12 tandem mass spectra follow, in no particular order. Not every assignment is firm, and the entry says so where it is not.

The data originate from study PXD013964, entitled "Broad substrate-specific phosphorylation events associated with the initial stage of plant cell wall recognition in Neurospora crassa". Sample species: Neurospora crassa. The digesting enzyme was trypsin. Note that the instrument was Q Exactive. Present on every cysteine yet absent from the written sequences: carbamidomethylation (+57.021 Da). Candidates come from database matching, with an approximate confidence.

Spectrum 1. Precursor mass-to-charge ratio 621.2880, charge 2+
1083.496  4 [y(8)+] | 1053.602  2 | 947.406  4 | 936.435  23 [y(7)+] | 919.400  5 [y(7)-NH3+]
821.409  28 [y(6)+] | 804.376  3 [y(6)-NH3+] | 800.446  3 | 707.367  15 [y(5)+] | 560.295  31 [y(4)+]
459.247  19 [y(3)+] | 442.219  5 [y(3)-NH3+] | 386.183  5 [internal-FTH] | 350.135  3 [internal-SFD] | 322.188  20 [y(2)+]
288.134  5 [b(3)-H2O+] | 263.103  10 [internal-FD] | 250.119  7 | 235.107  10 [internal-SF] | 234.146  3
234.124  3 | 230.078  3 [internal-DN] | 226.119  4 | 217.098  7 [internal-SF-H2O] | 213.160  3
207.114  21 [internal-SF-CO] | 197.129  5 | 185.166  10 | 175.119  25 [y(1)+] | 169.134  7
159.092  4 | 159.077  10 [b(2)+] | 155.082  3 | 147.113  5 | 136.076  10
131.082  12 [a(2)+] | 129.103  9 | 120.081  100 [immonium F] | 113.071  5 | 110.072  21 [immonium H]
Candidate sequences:
  ASFDNFTHFR	99%

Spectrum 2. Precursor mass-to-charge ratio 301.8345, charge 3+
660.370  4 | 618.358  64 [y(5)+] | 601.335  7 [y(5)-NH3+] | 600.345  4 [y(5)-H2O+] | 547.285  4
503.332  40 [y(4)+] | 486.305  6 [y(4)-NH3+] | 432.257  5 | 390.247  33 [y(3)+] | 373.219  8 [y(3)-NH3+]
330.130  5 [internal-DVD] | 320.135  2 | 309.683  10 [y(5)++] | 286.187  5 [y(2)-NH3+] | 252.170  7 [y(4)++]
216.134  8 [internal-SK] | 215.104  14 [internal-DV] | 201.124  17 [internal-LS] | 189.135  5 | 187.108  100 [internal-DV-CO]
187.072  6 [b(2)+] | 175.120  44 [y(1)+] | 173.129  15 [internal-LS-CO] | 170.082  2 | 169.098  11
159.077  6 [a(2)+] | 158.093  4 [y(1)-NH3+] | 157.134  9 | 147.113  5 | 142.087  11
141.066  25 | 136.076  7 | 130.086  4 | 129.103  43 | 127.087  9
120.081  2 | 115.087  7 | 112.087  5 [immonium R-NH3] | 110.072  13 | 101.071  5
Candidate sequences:
  ADVDLSKR	99%

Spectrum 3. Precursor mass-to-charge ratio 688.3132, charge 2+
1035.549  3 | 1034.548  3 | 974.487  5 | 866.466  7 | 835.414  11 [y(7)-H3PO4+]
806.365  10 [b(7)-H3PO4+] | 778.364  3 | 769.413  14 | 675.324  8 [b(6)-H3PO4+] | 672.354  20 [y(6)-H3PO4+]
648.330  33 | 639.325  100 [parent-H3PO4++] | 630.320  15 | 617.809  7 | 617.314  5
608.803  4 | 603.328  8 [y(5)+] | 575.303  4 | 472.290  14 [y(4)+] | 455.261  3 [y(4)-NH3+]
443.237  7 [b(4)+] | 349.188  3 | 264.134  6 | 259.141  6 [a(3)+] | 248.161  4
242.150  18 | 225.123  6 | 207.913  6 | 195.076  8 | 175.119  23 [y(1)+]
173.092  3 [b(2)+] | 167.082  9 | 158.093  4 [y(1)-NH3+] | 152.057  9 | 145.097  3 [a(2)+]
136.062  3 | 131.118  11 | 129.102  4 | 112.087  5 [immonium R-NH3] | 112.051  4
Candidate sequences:
  ATNRYS(+79.97)MPVTR	99%

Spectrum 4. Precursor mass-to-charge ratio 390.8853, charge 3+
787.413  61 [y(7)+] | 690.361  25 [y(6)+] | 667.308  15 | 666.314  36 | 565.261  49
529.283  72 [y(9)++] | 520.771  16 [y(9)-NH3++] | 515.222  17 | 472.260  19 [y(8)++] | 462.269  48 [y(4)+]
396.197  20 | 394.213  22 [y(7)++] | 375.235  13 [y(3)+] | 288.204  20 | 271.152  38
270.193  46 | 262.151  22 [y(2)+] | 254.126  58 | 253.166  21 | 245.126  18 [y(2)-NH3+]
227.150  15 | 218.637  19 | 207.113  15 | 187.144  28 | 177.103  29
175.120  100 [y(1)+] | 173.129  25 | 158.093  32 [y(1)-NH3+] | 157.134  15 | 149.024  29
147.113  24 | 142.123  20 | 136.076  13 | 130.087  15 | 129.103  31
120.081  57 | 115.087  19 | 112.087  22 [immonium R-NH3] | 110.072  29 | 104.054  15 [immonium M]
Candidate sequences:
  INRPPMSISR	99%

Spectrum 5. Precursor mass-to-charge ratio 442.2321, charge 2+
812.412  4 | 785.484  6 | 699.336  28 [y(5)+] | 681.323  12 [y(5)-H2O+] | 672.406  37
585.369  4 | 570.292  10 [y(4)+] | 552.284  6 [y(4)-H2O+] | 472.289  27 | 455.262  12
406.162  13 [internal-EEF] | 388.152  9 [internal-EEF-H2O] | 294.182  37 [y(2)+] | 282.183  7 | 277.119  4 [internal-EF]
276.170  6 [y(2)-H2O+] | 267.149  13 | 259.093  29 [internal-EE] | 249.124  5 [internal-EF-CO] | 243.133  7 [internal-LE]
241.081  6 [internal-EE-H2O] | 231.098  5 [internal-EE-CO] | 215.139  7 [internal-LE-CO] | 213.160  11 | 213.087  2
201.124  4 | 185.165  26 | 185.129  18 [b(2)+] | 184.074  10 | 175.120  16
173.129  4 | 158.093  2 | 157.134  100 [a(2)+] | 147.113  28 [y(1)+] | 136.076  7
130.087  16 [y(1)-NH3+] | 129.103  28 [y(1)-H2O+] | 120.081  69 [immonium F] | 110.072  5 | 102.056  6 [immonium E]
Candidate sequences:
  ALEEFFK	99%

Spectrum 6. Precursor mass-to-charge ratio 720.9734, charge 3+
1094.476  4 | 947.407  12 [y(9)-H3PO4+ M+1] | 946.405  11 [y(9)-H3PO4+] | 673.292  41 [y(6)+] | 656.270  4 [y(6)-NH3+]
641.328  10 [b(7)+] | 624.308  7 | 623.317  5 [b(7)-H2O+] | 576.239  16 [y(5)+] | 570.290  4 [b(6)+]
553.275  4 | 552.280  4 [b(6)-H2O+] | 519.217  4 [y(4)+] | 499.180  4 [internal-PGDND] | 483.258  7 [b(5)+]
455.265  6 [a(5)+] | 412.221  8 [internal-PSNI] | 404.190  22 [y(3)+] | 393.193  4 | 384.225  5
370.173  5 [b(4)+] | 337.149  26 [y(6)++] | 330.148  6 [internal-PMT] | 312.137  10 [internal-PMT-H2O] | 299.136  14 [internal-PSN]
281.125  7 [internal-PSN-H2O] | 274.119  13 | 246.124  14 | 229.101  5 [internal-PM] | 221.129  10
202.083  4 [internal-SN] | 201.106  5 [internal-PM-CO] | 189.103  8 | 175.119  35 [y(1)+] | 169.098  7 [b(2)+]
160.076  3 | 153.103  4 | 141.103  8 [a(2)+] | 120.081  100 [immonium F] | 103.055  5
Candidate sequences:
  APSNISAPMTFGS(+79.97)FPGDNDR	80%
  APSNISAPMT(+79.97)FGSFPGDNDR	15%

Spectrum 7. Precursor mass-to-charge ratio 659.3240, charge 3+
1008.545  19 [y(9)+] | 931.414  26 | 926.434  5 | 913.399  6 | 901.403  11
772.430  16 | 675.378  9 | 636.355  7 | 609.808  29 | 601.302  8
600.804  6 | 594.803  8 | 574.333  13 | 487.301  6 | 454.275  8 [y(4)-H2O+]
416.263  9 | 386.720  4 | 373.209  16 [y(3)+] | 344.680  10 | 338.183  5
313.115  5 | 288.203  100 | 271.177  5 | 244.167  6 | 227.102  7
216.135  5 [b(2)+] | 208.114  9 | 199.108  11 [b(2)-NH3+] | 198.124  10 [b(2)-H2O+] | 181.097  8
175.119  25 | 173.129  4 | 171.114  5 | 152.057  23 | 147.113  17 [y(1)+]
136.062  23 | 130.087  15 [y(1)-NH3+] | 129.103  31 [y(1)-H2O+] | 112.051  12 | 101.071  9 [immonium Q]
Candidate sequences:
  KST(+79.97)NDTIQPERPGVPEK	45%
  KSTNDT(+79.97)IQPERPGVPEK	35%
  KS(+79.97)TNDTIQPERPGVPEK	10%

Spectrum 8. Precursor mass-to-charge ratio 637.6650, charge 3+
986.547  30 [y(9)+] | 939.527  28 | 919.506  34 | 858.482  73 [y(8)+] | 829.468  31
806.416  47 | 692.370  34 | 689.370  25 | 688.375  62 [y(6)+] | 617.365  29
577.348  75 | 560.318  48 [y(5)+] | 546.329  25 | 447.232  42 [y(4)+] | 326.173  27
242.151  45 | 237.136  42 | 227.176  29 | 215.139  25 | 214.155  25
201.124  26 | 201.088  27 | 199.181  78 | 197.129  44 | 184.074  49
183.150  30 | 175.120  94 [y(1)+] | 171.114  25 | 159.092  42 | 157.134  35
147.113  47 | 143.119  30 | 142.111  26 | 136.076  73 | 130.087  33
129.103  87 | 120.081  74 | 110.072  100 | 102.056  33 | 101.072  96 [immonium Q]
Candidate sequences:
  TGPGSPLDSIQGLQLNGTR	90%

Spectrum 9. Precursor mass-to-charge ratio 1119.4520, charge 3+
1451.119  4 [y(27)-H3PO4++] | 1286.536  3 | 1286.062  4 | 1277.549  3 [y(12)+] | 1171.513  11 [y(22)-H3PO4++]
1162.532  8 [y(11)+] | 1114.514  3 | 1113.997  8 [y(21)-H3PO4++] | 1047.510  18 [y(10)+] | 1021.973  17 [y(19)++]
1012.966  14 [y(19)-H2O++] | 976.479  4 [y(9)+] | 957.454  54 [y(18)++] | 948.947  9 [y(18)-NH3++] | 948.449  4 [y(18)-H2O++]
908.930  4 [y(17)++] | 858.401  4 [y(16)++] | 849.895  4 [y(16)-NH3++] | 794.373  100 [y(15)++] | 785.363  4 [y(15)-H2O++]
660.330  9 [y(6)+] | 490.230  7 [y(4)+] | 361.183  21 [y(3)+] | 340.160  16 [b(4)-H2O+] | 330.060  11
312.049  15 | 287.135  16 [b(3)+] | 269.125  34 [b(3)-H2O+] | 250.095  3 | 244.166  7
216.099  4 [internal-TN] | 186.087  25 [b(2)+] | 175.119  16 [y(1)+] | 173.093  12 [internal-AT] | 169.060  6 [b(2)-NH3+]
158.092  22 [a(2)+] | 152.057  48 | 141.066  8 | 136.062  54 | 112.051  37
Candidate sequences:
  NATATNDNDDS(+79.97)DEPTQPGRDDATSQAVEGER	98%

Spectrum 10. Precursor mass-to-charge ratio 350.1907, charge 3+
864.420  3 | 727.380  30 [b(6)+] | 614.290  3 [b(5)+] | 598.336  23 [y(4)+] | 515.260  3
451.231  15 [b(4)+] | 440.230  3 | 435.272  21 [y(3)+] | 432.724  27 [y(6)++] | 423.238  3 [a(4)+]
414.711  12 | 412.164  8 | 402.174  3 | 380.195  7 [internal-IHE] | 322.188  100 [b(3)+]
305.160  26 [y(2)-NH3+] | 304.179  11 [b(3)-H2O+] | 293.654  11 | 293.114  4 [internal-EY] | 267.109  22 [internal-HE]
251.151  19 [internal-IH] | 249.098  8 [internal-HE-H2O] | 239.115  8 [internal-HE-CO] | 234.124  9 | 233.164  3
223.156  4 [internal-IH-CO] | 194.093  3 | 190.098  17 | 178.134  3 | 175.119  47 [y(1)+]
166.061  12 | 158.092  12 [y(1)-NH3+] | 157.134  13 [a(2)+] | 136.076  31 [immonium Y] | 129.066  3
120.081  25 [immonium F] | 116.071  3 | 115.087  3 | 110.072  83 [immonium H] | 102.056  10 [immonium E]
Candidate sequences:
  AIHEYLFR	99%

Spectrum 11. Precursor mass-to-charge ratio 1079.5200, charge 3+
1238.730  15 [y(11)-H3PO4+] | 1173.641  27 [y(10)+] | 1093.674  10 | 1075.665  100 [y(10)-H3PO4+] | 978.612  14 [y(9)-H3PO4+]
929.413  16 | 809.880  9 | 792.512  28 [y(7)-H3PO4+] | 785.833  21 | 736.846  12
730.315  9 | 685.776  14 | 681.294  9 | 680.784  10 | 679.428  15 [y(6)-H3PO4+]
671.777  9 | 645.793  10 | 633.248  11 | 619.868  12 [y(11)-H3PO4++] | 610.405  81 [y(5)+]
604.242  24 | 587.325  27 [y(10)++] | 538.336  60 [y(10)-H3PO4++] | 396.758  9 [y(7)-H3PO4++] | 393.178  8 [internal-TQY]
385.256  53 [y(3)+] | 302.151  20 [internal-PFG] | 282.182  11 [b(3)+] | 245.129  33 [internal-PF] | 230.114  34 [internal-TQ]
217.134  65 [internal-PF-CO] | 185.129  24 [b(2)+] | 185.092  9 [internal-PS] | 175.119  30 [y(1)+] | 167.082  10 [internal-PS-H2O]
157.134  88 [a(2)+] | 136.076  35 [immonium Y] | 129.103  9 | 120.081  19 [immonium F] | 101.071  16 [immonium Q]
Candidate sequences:
  ALPFGSEDARS(+79.97)PTYVTQYPSVLS(+79.97)PKPLR	45%
  ALPFGS(+79.97)EDARSPTYVTQYPSVLS(+79.97)PKPLR	30%
  ALPFGSEDARSPT(+79.97)YVTQYPSVLS(+79.97)PKPLR	5%
  ALPFGSEDARSPTYVT(+79.97)QYPSVLS(+79.97)PKPLR	5%

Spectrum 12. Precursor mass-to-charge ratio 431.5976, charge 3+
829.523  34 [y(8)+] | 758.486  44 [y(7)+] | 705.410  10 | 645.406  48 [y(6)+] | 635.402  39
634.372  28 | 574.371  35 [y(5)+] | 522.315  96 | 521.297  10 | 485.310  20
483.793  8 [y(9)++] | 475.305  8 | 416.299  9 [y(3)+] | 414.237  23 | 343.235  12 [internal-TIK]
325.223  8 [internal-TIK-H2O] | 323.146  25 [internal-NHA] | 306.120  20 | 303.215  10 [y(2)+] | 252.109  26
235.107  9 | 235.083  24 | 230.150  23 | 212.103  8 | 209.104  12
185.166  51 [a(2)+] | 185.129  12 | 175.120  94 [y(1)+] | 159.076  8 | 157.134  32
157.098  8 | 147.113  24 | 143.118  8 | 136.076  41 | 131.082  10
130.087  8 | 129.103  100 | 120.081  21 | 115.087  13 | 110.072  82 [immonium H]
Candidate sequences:
  IVNHAIAGTIKR	99%